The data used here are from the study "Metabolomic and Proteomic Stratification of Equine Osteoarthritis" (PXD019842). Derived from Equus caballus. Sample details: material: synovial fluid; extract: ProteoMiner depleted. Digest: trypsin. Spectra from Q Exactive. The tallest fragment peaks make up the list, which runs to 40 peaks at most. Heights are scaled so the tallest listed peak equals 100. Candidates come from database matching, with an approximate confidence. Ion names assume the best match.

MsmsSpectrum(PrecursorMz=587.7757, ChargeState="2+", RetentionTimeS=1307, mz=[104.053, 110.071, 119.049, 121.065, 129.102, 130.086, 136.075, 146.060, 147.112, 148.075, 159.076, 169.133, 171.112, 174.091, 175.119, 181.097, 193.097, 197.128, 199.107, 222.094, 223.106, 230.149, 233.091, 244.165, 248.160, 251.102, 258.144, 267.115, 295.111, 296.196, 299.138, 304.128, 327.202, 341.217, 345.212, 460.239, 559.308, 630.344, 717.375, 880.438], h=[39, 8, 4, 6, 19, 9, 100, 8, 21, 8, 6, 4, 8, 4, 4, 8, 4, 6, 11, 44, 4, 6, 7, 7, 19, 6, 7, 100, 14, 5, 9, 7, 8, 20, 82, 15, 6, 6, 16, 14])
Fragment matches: {"imm Y": 136.075, "a2": 267.115, "y3": 345.212, "imm M": 104.053, "y1": 147.112, "y2": 248.160, "y1-H2O": 129.102, "y7": 717.375, "y4": 460.239, "y8": 880.438, "b2": 295.111, "internal-PT": 199.107, "y1-NH3": 130.086, "y3-H2O": 327.202, "internal-AV": 171.112, "internal-PT-H2O": 181.097, "internal-SAV": 258.144, "internal-YS-H2O": 233.091, "y6": 630.344, "y5": 559.308, "internal-SA": 159.076, "internal-YS": 251.102, "y2-H2O": 230.149, "internal-YS-CO": 223.106}
Sequence: MYYSAVDPTK
Confidence: 99%
PTMs: none; Share of listed intensity explained: 78%; From protein: Ceruloplasmin (CP, F6PQ46); Residues: 537-546; Organism: Equus caballus; Observed mass: 1173.537 Da; Stretches of unproven order: M1-Y2